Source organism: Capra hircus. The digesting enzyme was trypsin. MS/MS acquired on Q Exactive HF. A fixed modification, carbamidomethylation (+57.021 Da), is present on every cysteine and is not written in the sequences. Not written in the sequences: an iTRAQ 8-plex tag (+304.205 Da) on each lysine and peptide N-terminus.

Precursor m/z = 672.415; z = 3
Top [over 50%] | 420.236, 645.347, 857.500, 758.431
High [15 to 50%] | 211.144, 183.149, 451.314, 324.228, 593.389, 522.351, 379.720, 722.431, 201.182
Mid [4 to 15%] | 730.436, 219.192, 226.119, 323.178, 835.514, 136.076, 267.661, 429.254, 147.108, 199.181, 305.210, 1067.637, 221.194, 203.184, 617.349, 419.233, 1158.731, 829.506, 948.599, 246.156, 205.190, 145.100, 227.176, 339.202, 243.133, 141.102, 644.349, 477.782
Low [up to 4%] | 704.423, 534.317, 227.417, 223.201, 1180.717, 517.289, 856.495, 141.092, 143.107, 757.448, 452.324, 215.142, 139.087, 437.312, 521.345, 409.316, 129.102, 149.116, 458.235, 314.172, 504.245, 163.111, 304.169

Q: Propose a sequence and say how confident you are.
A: DPQLVPILIEAAK [99%]

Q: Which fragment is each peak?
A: 451.314 (y1), 522.351 (y2), 593.389 (y3), 722.431 (y4), 835.514 (y5), 948.599 (y6), 1158.731 (y8), 420.236 (b1), 517.289 (b2), 645.347 (b3), 758.431 (b4), 857.500 (b5), 1067.637 (b7), 1180.717 (b8), 704.423 (y4-H2O), 617.349 (a3), 730.436 (a4), 829.506 (a5), 183.149 (internal PI-CO), 199.181 (internal IL-CO), 211.144 (internal PI), 226.119 (internal PQ), 227.176 (internal IL), 243.133 (internal IE), 314.172 (internal IEA), 324.228 (internal PIL), 339.202 (internal PQL), 437.312 (internal PILI), 305.210 (tag ion)

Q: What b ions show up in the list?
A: b1, b2, b3, b4, b5, b7 and b8.

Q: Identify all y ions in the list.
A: y1, y2, y3, y4, y5, y6 and y8.